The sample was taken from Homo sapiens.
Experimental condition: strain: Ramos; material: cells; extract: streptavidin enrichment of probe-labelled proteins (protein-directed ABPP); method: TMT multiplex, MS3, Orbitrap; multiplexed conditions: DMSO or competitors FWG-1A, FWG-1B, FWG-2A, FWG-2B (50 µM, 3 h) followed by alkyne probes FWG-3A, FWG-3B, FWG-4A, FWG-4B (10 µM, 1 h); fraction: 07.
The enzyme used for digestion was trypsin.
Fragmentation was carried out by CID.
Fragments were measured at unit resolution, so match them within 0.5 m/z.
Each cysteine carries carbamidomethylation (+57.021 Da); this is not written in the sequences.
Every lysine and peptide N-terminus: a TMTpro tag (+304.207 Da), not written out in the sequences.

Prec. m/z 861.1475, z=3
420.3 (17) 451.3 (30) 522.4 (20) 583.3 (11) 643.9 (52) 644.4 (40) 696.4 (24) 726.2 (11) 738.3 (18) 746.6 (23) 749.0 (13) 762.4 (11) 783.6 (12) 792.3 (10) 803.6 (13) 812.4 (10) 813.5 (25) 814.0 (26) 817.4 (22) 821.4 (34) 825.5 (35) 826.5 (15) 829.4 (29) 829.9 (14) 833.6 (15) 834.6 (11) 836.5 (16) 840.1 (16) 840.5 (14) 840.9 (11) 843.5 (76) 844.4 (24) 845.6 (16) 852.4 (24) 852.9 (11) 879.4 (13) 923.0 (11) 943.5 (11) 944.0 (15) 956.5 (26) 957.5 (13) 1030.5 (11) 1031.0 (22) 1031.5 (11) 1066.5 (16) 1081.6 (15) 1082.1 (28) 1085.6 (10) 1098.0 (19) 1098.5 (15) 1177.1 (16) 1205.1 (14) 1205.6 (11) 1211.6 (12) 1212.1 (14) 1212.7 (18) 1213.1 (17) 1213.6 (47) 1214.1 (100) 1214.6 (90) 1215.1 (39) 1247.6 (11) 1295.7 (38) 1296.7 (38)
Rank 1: DYISAKPLEMSSEAK [99%]
Modifications: only the fixed ones; Molecular formula: C96[13C]21H192N20[15N]6O35S; Calculated monoisotopic mass: 2580.4291 Da; Precursor error: -3.3 ppm; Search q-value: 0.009; Protein's organism: Homo sapiens; Observed mass: 2580.421 Da
Marked peaks: b1 at 420.3 | y1 at 451.3 | y2 at 522.4 | b2 at 583.3 | b6++ at 643.9 | b3 at 696.4 | y4 at 738.3 | b8++ at 749.0 | b4 at 783.6 | b9++ at 813.5 | y5 at 825.5 | y5 iso1 at 826.5 | b11++ at 923.0 | y12++ at 944.0 | y6 at 956.5 | y6 iso1 at 957.5 | b13++ at 1030.5 | y14++ at 1082.1 | y7 at 1085.6 | y9 at 1295.7 | y9 iso1 at 1296.7